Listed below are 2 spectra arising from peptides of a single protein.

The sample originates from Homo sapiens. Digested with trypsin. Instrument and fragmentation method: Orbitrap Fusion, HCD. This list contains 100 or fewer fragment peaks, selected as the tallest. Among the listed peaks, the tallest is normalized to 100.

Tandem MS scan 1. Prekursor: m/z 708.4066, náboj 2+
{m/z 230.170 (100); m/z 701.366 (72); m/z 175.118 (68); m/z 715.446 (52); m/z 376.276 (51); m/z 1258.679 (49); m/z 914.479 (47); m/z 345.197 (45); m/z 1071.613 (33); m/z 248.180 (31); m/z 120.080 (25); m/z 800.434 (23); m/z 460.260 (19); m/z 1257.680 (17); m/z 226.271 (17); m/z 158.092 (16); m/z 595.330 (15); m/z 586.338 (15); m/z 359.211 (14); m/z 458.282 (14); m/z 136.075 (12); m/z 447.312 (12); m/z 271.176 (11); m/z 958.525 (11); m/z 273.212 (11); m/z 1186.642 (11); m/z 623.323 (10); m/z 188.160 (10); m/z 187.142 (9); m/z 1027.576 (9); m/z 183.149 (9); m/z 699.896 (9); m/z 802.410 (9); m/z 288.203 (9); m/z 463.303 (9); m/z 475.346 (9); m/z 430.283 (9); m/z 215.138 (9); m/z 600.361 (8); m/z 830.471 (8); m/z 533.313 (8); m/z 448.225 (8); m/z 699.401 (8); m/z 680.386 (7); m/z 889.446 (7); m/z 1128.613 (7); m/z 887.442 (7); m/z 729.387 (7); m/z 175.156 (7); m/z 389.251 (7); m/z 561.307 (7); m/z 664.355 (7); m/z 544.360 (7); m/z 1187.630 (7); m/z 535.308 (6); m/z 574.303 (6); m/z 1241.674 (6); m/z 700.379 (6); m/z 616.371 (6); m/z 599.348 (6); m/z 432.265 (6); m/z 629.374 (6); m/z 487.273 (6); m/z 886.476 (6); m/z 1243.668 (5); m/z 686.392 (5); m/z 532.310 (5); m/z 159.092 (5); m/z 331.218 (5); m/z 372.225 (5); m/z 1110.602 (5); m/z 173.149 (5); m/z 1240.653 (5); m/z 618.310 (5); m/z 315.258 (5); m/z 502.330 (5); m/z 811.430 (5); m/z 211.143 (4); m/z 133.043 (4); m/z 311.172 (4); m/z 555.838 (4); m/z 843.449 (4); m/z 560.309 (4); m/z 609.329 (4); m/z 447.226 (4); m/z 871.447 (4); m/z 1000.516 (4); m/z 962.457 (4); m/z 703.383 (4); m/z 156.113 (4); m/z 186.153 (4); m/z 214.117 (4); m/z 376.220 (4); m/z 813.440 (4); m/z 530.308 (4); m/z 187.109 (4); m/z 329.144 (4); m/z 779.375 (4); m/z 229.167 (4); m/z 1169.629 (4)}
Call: [TMT6plex]-DLQN[Deamidated]VNITLR
Confidence: confident
Other candidates: -
Peak assignments:
mz,ion
158.092,y1-NH3+
175.118,y1+
187.142,internal IT-CO
214.117,internal VN
215.138,internal IT
230.170,tag ion
271.176,y2-NH3+
288.203,y2+
329.144,internal N[Deamidated]VN
345.197,b1+
372.225,y3-NH3+
389.251,y3+
430.283,a2+
458.282,b2+
502.330,y4+
586.338,b3+
599.348,y5-NH3+
616.371,y5+
699.401,prec-H2O++
699.896,prec-NH3++
701.366,b4+
715.446,y6+
800.434,b5+
813.440,y7-NH3+
830.471,y7+
886.476,a6+
914.479,b6+
958.525,y8+
1071.613,y9+
1110.602,b8-H2O+
1128.613,b8+

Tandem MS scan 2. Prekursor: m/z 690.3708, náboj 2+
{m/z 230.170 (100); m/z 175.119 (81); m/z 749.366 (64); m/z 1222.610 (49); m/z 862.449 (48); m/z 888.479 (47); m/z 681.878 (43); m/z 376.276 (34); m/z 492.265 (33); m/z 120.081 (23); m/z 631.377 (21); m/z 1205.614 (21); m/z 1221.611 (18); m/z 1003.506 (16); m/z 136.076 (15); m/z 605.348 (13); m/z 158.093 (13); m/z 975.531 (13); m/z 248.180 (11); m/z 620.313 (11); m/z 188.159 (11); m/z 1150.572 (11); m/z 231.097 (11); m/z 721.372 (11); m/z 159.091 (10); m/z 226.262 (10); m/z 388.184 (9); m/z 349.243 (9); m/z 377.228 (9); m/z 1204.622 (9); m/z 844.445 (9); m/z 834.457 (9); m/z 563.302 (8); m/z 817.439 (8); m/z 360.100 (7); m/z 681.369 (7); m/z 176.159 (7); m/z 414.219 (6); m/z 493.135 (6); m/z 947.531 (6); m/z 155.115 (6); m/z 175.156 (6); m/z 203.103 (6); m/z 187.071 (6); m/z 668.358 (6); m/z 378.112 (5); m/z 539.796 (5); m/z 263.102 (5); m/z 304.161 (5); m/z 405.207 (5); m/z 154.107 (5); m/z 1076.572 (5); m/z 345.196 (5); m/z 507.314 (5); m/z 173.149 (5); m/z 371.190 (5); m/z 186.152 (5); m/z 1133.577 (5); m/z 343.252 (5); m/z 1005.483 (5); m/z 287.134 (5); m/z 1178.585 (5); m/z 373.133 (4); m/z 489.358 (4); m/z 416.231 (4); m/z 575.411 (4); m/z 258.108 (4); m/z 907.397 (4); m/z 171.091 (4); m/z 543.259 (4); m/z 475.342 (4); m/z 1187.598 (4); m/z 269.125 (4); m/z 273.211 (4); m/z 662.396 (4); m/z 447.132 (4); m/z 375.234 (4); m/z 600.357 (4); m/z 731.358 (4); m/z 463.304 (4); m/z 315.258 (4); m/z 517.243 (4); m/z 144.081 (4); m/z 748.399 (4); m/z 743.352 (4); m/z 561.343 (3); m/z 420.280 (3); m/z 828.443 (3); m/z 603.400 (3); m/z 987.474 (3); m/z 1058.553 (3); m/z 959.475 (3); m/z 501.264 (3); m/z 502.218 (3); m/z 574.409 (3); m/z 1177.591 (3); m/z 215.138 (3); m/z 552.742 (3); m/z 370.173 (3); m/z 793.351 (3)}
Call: [TMT6plex]-FDAGELITQ[Deamidated]R
Confidence: confident
Other candidates: -
Peak assignments:
mz,ion
120.081,imm(F)
158.093,y1-NH3+
175.119,y1+
187.071,internal DA
203.103,internal TQ[Deamidated]-CO
215.138,internal IT
230.170,tag ion
231.097,internal TQ[Deamidated]
258.108,internal AGE
287.134,y2-NH3+
304.161,y2+
349.243,a1+
371.190,internal AGEL
373.133,internal DAGE
388.184,y3-NH3+
405.207,y3+
492.265,b2+
501.264,y4-NH3+
563.302,b3+
631.377,y5+
681.369,prec-H2O++
721.372,a5+
731.358,b5-H2O+
749.366,b5+
817.439,y7+
834.457,a6+
844.445,b6-H2O+
862.449,b6+
888.479,y8+
975.531,b7+
1003.506,y9+
1076.572,b8+
1205.614,b9+

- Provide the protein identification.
  Prohibitin 1 (PHB1, P35232).

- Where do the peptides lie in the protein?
  DLQNVNITLR (84-93), FDAGELITQR (134-143).

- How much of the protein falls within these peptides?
  In residues: 20 of 272, or 7%.